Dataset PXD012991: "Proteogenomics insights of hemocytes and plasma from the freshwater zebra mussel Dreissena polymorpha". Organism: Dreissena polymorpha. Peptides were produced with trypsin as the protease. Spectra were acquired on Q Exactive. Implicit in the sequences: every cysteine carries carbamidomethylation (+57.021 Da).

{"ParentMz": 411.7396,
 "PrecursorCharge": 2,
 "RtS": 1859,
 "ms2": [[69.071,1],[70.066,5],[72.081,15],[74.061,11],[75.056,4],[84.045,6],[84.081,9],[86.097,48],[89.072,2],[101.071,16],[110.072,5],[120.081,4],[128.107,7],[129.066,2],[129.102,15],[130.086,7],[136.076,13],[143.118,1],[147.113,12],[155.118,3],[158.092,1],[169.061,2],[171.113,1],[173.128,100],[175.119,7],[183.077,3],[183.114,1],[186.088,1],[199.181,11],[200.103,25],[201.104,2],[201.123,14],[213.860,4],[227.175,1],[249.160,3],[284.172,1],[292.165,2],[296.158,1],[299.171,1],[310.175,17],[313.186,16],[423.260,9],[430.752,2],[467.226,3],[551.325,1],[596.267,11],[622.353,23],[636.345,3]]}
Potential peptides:
* TVAQLYK, 0.99
Formula: C38H63N9O11
Calculated monoisotopic mass: 821.4647 Da
Precursor mass error: -0.1 ppm
Source protein: Myosin motor domain-containing protein (DPMN_026642, A0A9D4RDQ0)
Observed mass: 821.465 Da
Fragment matches: 173.128 a2 | 86.097 imm L/I | 200.103 int AQ | 622.353 y5 | 310.175 y2 | 101.071 imm Q | 313.186 int AQL | 72.081 imm V | 129.102 y1-H2O | 201.123 b2 | 136.076 imm Y | 147.113 y1 | 74.061 a1 | 423.260 y3 | 84.081 imm K-NH3 | 130.086 y1-NH3 | 84.045 imm Q-NH3 | 201.104 int AQ 13C | 292.165 y2-H2O | 171.113 int VA | 143.118 int VA-CO | 183.114 b2-H2O | 299.171 int VAQ